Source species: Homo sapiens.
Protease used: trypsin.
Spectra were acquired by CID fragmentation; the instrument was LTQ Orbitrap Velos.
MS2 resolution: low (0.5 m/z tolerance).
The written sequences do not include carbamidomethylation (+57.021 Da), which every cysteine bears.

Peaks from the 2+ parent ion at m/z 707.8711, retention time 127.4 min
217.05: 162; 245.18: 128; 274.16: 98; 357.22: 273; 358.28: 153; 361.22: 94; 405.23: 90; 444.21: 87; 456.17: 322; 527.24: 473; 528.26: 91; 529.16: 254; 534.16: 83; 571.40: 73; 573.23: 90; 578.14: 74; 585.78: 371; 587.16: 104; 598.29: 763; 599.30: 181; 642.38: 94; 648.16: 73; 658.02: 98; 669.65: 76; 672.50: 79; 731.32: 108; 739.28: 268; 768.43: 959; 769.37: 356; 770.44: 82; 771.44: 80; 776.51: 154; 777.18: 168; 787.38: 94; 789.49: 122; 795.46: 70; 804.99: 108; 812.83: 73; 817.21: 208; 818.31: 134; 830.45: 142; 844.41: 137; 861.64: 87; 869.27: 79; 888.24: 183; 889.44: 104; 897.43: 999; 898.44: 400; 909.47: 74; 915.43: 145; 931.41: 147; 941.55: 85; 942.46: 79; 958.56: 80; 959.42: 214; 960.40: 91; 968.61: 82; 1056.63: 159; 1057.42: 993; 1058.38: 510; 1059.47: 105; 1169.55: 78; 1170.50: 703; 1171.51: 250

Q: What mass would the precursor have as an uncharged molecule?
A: 1413.728 Da; that is (m/z − 1.00728) times 2.

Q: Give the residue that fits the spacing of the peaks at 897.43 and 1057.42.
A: The gap comes to 159.99. The residue that fits is cysteine (C) with carbamidomethylation, residue mass 160.03.

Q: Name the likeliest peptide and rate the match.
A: MLLCEAVAAVMAK(+8) (confidence 99%)

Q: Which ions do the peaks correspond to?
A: {"a2": 217.05, "b2": 245.18, "y3": 357.22, "y4": 456.17, "y5": 527.24, "y5 iso1": 528.26, "y10 2+": 529.16, "y11 2+": 585.78, "y6": 598.29, "y6 iso1": 599.30, "y12 2+": 642.38, "y8": 768.43, "y8 iso1": 769.37, "b7": 817.21, "b7 iso1": 818.31, "b8": 888.24, "y9": 897.43, "y9 iso1": 898.44, "a9": 931.41, "b9": 959.42, "b9 iso1": 960.40, "y10": 1057.42, "y11": 1170.50}

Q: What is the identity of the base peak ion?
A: The signal at m/z 897.43 is annotated y9: the last 9 residues (EAVAAVMAK), charge 1+.